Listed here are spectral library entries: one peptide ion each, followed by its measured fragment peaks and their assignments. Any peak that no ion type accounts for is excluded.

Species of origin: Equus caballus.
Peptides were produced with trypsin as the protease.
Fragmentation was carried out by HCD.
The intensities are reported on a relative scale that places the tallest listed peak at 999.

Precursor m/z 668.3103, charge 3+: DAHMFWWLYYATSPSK
147.1129(178) (y1)|157.0973(88) (y3-H2O²⁺)|159.0917(735) (imm. W)|173.0922(20) (AT internal)|
185.0918(120) (SP internal)|207.1129(94) (YA-CO internal)|209.1040(18) (AH internal)|216.1342(75) (y2-H2O)|
234.1455(193) (y2)|235.1080(99) (YA internal)|249.1597(101) (LY-CO internal)|269.1062(54) (HM internal)|
277.1564(32) (LY internal)|299.1387(235) (YY-CO internal)|306.1193(66) (b3-H2O)|313.1856(129) (y3-H2O)|
324.1297(414) (b3)|327.1340(71) (YY internal)|331.1973(999) (y3)|334.1538(24) (FW internal)|
398.1687(61) (YYA internal)|400.2208(90) (y4-H2O)|418.2295(354) (y4)|427.1774(66) (a4)|
455.1705(343) (b4)|465.1921(89) (MFW internal)|487.2105(29) (AHMF internal)|519.2760(250) (y5)|
572.3046(33) (y6-H2O)|574.2461(94) (a5)|590.3149(516) (y6)|602.2389(483) (b5)|
753.3771(580) (y7)|760.3258(138) (a6)|788.3186(420) (b6)|916.4361(335) (y8)|
946.4074(91) (a7)|974.3936(308) (b7)|1029.5243(34) (y9)|1087.4878(131) (b8)
Match confidence: 99%

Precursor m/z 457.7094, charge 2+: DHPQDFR
157.1082(19) (y1-H2O)|158.0924(45) (y1-NH3)|175.1190(169) (y1)|225.0988(52) (a2)|
235.0827(82) (b2-H2O)|244.0933(38) (QD internal)|253.0930(579) (b2)|305.1604(37) (y2-NH3)|
322.1872(218) (y2)|341.1458(93) (PQD internal)|488.2160(34) (PQDF internal)|548.2466(26) (y4-NH3)|
565.2723(56) (y4)|644.3187(27) (y5-H2O)|662.3257(999) (y5)
Match confidence: 90%

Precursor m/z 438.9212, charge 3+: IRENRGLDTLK
143.1178(77) (GL-CO internal)|147.1129(210) (y1)|171.1127(29) (GL internal)|187.1442(50) (TL-CO internal)|
197.1280(12) (TL-H2O internal)|215.1398(11) (TL internal)|253.1661(56) (b2-NH3)|260.1971(23) (y2)|
270.1917(22) (b2)|335.1945(35) (b5²⁺)|355.1898(12) (b6-NH3²⁺)|361.2454(20) (y3)|
363.7038(22) (b6²⁺)|399.2363(29) (b3)|400.1946(21) (REN internal)|420.2477(45) (b7²⁺)|
457.2162(25) (ENRG internal)|468.7511(18) (b8-H2O²⁺)|469.2456(40) (b8-NH3²⁺)|477.7595(999) (b8²⁺)|
513.2760(31) (b4)|514.2867(127) (y9-H2O²⁺)|519.2788(130) (b9-H2O²⁺)|528.2831(190) (b9²⁺)|
584.8283(42) (b10²⁺)|592.8230(10) (y10-NH3²⁺)|709.3765(44) (b6-NH3)|822.4630(10) (b7-NH3)|
937.4860(32) (b8-NH3)
Match confidence: 99%